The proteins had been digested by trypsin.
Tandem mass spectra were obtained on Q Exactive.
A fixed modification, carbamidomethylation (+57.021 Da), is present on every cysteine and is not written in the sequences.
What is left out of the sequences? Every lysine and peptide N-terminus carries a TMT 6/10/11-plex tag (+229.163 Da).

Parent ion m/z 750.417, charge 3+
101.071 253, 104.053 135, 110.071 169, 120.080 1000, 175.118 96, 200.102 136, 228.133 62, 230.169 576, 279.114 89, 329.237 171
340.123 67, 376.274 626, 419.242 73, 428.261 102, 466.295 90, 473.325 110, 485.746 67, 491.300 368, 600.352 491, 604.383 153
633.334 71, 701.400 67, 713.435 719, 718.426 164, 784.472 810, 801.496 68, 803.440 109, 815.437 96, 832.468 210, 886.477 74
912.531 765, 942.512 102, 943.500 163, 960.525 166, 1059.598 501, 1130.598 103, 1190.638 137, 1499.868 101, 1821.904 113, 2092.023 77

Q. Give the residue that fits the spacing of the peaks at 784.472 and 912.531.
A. A gap of 128.059 fits glutamine (Q), residue mass 128.059.

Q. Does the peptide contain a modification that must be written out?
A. No reportable modification.

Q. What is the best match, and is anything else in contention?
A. VVGDLAQFMVQNNLDK
Conf.: very strong
Other possibilities: none in contention

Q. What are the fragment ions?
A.
ion	m/z
imm(Q)	101.071
imm(M)	104.053
imm(F)	120.080
internal AQ	200.102
internal VQ	228.133
intact tag	230.169
internal FM	279.114
b1	329.237
y1	376.274
y2	491.300
b4	600.352
y3	604.383
y4-NH3	701.400
b5	713.435
y4	718.426
b6	784.472
y5-NH3	815.437
y5	832.468
b7	912.531
y6-H2O	942.512
y6-NH3	943.500
y6	960.525
b8	1059.598
b9	1190.638

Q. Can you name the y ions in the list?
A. y1, y2, y3, y4, y5 and y6.

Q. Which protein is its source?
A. Pyruvate carboxylase (NEMVEDRAFT_v1g178585, A7RIZ1), residues 931 to 946.

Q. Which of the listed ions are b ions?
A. b1, b4, b5, b6, b7, b8 and b9.